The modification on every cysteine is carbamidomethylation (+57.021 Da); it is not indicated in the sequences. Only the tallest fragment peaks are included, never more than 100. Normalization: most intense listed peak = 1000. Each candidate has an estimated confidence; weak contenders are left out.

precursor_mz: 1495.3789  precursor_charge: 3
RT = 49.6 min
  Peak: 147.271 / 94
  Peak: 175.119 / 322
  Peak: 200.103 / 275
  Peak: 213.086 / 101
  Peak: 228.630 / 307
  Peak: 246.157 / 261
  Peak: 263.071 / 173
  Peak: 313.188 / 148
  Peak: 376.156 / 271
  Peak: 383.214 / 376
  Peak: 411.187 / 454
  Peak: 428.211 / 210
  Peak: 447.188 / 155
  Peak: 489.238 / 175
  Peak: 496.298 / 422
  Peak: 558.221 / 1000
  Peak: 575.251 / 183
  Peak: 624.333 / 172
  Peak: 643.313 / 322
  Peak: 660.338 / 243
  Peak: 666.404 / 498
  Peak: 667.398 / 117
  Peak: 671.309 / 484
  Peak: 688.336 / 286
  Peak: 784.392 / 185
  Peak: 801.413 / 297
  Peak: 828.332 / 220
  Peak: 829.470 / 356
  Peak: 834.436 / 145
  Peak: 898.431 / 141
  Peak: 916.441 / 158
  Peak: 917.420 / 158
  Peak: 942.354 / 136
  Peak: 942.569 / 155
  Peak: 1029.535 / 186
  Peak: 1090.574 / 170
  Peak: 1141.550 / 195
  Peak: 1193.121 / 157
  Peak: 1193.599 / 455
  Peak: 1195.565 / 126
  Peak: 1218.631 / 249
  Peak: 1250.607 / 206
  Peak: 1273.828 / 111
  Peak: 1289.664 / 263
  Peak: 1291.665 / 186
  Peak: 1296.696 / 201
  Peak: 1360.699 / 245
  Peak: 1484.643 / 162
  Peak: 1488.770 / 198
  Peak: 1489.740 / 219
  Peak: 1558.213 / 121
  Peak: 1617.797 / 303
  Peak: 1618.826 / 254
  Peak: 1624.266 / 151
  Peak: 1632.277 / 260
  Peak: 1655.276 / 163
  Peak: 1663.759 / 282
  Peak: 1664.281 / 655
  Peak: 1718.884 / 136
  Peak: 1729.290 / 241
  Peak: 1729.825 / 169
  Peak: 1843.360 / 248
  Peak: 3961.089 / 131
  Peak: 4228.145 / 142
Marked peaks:
y1	175.119
b2	200.103
PD internal	213.086
y2	246.157
DM(+15.99) internal	263.071
b3	313.188
LDM(+15.99) internal	376.156
y3	383.214
b4-NH3	411.187
b4	428.211
ALDM(+15.99) internal	447.188
LDM(+15.99)I internal	489.238
y4	496.298
b5-NH3	558.221
b5	575.251
b6-CH4SO	624.333
a6	660.338
y6	666.404
b6-NH3	671.309
b6	688.336
b7-NH3	784.392
b7	801.413
y7	829.470
b8-H2O	898.431
b8	916.441
y8	942.569
b9	1029.535
b10-NH3	1141.550
y10	1218.631
y11	1289.664
y12	1360.699
y13	1488.770
y14	1617.797
y29-NH3(2+)	1655.276
y29(2+)	1663.759
ID: QALDM(+15.99)ILDLEPDEELEDNPNQSDLIEQAAEM(+15.99)LYGLIHAR
ID confidence: very strong
Modifications: oxidation on M5 and oxidation on M31
Theoretical neutral mass: 4483.1047 Da
Error: +2.3 ppm
Share of listed intensity explained: 62%
Bond coverage: 21 of 38
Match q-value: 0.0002
Protein: Casein kinase II subunit beta (CSNK2B, P67870)
Location: 48-86
Observed mass: 4483.115 Da
Order not fixed by the main ion series: Q1-A2, P11-I25, E30-M31, G34-L35

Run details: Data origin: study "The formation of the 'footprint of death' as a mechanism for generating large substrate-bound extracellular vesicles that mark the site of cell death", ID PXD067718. The sample was obtained from Homo sapiens. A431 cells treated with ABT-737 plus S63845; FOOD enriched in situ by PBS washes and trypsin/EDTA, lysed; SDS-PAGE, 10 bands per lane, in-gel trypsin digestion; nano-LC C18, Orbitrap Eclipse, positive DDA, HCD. The sample: strain: A431; treatment: BH3-mimetic cocktail (ABT-737 plus S63845); dose: 2.5 µM ABT-737, 0.5 µM S63845. Proteolysis: trypsin. MS/MS on Orbitrap Eclipse, fragmentation by HCD.